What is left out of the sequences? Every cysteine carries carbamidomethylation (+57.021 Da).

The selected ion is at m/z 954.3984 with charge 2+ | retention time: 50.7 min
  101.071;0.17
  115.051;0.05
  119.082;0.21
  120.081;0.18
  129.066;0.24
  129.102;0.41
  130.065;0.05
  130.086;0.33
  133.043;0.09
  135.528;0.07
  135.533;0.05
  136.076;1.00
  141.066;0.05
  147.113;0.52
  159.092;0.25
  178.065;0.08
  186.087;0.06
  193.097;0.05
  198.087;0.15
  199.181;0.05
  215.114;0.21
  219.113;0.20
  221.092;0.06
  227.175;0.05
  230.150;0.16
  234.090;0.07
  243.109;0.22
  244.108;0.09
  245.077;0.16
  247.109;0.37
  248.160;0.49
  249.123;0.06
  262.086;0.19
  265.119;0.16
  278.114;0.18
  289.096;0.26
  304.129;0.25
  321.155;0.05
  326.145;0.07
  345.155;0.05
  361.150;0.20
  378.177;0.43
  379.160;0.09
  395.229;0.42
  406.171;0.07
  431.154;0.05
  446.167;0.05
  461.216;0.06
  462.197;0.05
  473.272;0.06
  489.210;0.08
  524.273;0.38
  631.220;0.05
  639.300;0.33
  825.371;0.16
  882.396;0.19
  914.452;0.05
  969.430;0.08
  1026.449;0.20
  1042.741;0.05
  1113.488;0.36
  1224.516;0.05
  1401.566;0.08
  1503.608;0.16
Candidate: GAGGYTCQSGSGWDEFTK
Certainty: confident, 99%
Modified residues: only the fixed ones | Error: +1.6 ppm | Intensity explained: 82% | Backbone bonds with an ion: 15 of 17 | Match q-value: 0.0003 | Species: Mus musculus | Observed mass: 1906.782 Da
Labelled peaks: a(2) 101.071; internal GG 115.051; imm F 120.081; b(2) 129.066; y(1)-H2O 129.102; y(1)-NH3 130.086; imm C(cam) 133.043; imm Y 136.076; y(1) 147.113; imm W 159.092; b(3) 186.087; internal GY-CO 193.097; a(4) 215.114; internal GY 221.092; y(2)-H2O 230.150; internal TC-CO 234.090; b(4) 243.109; internal GW 244.108; internal DE 245.077; internal YT-H2O 247.109; y(2) 248.160; internal FT 249.123; internal TC 262.086; internal YT 265.119; internal GGY 278.114; internal CQ 289.096; a(5) 378.177; internal GGYT 379.160; y(3) 395.229; b(5) 406.171; internal WDE 431.154; internal SGWD 446.167; b(6)-H2O 489.210; y(4) 524.273; y(5) 639.300; y(6) 825.371; y(7) 882.396; y(8) 969.430; y(9) 1026.449; y(10) 1113.488; y(11)-NH3 1224.516; y(12) 1401.566

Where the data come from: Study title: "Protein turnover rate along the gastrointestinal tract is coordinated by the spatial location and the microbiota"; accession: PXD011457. This sample is of Mus musculus origin. Sample details: fraction: SAX fraction pH 3. Enzyme used for proteolysis: trypsin. Fragmented by HCD.